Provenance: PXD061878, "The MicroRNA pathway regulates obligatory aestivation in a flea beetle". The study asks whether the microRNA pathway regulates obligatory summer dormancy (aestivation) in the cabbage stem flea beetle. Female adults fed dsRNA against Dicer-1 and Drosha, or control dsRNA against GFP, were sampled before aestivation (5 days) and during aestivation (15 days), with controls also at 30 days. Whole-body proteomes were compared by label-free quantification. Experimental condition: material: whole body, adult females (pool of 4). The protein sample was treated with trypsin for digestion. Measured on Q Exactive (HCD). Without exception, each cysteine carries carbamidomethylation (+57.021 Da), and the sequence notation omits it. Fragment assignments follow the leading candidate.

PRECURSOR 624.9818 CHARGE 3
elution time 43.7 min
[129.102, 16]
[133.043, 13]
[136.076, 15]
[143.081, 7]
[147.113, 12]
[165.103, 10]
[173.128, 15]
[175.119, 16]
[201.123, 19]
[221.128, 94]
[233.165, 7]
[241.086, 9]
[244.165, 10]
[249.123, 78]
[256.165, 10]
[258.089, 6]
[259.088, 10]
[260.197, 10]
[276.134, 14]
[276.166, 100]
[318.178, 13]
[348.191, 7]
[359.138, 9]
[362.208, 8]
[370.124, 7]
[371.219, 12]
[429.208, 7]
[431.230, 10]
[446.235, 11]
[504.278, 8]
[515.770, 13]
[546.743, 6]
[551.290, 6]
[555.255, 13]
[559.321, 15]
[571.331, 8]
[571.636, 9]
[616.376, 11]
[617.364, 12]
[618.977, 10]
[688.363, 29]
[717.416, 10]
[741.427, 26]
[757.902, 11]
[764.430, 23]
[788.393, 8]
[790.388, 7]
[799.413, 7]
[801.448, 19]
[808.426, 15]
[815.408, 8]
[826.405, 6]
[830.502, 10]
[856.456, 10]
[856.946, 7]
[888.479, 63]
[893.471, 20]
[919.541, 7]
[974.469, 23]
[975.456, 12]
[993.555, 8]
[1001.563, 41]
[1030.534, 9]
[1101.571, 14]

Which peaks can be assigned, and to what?
175.119  y1
276.166  y2
504.278  y4
617.364  y5
764.430  y6
893.471  y7
1030.534  y8
515.770  y8++
1101.571  y9
551.290  y9++
757.902  y13++
808.426  y14++
856.946  y15++
571.636  y15+++
258.089  b2
359.138  b3
555.255  b10++
799.413  y14-H2O++
546.743  b10-NH3++
790.388  b14-H2O++
133.043  a1
618.977  precursor-H2O+++

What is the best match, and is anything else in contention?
{"CPTSNLVAHEFIIDTR": 0.99}